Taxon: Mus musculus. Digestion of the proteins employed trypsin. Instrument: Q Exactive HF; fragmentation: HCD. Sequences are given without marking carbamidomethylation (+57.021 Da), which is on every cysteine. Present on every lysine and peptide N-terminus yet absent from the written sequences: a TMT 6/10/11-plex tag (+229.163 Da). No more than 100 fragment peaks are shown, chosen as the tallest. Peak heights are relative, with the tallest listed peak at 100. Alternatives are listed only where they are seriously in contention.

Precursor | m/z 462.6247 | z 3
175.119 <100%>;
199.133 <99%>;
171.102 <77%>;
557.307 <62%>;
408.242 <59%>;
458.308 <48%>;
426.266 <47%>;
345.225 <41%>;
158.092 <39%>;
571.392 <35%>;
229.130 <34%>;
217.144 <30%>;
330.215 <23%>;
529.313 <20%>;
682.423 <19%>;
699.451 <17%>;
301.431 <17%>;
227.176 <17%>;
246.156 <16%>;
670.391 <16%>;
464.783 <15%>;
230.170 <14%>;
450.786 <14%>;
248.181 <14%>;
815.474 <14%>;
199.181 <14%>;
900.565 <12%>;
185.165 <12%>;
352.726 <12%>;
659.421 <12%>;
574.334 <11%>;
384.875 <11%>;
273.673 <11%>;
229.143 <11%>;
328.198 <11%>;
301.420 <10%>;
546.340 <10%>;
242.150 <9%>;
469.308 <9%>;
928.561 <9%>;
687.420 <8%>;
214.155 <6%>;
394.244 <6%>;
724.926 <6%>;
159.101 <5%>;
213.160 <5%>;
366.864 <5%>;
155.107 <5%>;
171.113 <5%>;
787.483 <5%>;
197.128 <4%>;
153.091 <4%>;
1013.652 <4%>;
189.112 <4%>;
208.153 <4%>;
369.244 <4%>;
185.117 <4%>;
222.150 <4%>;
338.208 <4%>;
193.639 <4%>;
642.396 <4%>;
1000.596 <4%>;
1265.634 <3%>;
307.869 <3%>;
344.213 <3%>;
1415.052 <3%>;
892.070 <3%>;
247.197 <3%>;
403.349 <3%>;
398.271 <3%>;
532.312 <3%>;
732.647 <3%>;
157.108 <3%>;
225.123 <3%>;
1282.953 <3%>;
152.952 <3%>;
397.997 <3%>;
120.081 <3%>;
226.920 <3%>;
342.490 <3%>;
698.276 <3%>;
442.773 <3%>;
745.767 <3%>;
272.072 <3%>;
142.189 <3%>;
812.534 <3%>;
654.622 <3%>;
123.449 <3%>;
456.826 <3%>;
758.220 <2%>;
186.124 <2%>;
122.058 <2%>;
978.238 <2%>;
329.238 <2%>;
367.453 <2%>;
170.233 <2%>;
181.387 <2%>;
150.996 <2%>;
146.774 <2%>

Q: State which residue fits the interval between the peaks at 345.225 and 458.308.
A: Difference 113.083, in line with leucine or isoleucine (L/I) (residue mass 113.084).

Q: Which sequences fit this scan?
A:
1. RGMIQLIVAR, near certain

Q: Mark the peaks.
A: [(175.119, "y1"), (557.307, "b3-NH3"), (408.242, "b5++"), (458.308, "y4"), (426.266, "b2-NH3"), (345.225, "y3"), (158.092, "y1-NH3"), (571.392, "y5"), (229.130, "y2-NH3"), (682.423, "y6-NH3"), (699.451, "y6"), (227.176, "internal LI"), (246.156, "y2"), (670.391, "b4-NH3"), (464.783, "b6++"), (230.170, "whole tag"), (815.474, "b5"), (199.181, "internal LI-CO"), (900.565, "a6"), (185.165, "internal IV-CO"), (659.421, "a4"), (574.334, "b3"), (328.198, "y3-NH3"), (546.340, "a3"), (242.150, "internal IQ"), (928.561, "b6"), (687.420, "b4"), (214.155, "internal IQ-CO"), (213.160, "internal IV"), (171.113, "internal VA"), (787.483, "a5"), (222.150, "b2++"), (193.639, "b1++"), (1000.596, "y9"), (344.213, "b4++"), (157.108, "y1-H2O"), (812.534, "y7")]